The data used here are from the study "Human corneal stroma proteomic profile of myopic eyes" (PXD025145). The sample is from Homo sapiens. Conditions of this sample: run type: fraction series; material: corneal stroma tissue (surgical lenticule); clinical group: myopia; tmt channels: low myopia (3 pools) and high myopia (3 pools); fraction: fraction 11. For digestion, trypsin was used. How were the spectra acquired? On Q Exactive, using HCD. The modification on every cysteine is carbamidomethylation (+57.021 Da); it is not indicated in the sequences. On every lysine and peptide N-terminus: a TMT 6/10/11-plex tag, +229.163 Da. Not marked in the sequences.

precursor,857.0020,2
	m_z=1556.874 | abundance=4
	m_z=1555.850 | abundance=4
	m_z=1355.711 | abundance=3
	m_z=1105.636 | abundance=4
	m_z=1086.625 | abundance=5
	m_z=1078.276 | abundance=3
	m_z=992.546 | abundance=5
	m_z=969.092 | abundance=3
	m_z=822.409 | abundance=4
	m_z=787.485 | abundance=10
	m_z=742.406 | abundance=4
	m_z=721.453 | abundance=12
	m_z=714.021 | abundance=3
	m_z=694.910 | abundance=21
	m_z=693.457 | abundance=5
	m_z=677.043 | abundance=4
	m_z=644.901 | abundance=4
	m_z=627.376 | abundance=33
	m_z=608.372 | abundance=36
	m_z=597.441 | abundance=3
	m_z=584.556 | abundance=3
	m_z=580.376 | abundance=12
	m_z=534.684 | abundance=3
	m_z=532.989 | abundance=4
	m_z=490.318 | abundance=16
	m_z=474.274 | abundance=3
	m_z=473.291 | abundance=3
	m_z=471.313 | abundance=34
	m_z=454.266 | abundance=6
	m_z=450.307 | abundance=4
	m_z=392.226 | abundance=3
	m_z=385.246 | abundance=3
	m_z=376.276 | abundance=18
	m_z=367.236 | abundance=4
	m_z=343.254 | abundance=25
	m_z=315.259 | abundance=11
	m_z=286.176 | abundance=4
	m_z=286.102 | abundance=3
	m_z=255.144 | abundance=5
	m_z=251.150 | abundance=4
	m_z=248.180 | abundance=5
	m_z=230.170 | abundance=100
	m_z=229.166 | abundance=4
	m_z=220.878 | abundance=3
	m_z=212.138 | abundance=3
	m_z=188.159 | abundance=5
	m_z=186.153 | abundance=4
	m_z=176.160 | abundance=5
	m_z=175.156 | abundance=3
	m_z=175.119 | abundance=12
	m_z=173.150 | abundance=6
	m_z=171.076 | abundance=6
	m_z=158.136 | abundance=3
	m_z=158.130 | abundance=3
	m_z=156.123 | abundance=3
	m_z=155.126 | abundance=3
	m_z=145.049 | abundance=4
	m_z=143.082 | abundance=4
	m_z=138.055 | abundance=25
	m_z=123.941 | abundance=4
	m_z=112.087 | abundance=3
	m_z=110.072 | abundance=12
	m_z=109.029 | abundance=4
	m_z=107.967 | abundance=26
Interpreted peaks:
- 376.28: y1+ +K
- 490.32: y2+ +N
- 627.38: y3+ +H
- 742.41: y4+ +D
- 992.55: y6+ +HL
- 1105.64: y7+ +L
- 343.25: b1+ +L
- 471.31: b2+ +Q
- 608.37: b3+ +H
- 721.45: b4+ +L
- 1086.63: b7+ +HLD
- 473.29: y2-NH3+
- 315.26: a1+
- 580.38: a3+
- 693.46: a4+
- 110.07: imm(H)
- 230.17: intact tag
Best hit: LQHLHLDHNK
Chance of being right: 99%
Competing matches: none
Theoretical neutral mass: 1711.9888 Da | Precursor mass error: +0.4 ppm | Taxon: Homo sapiens | Neutral mass: 1711.989 Da | Cleavage: one end was not made by the enzyme | Order not fixed by the main ion series: H5-L6